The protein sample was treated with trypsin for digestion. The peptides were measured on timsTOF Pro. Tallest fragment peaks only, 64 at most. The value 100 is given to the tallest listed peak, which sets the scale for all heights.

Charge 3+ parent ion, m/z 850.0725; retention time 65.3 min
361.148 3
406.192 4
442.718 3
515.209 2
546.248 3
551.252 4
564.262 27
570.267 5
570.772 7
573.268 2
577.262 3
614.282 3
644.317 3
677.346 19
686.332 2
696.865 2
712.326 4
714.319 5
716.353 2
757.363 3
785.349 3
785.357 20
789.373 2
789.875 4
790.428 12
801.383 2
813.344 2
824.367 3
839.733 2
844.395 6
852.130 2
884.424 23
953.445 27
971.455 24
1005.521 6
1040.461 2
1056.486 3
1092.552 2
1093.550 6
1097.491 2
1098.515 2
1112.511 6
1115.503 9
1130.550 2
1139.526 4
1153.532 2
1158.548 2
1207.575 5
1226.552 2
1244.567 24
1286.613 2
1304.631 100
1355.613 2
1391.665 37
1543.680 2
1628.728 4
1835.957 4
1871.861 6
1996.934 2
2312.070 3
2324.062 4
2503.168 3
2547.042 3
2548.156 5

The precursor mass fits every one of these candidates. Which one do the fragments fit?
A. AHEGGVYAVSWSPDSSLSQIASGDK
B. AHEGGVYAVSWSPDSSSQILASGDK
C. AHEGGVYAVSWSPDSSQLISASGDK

(C)
Matching the b and y ions to the spectrum gives 16 for A, 16 for B and 19 for C.

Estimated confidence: very high, 99%
Identified fragments: 361.148 int(SWS); 406.192 y4; 442.718 b9++; 515.209 int(PDSSQ); 546.248 y6-H2O; 551.252 b6; 564.262 y6; 570.267 b11-H2O++; 677.346 y7; 714.319 b7; 757.363 a8; 785.357 b8; 789.373 y15++; 789.875 y15++ M+1; 790.428 y8; 844.395 precursor-NH3+++; 884.424 b9; 953.445 b10-H2O; 971.455 b10; 1005.521 y10; 1092.552 y11; 1139.526 b11-H2O; 1207.575 y12; 1226.552 b12-H2O; 1244.567 b12; 1286.613 y13-H2O; 1304.631 y13; 1391.665 y14; 1543.680 b15; 1871.861 b18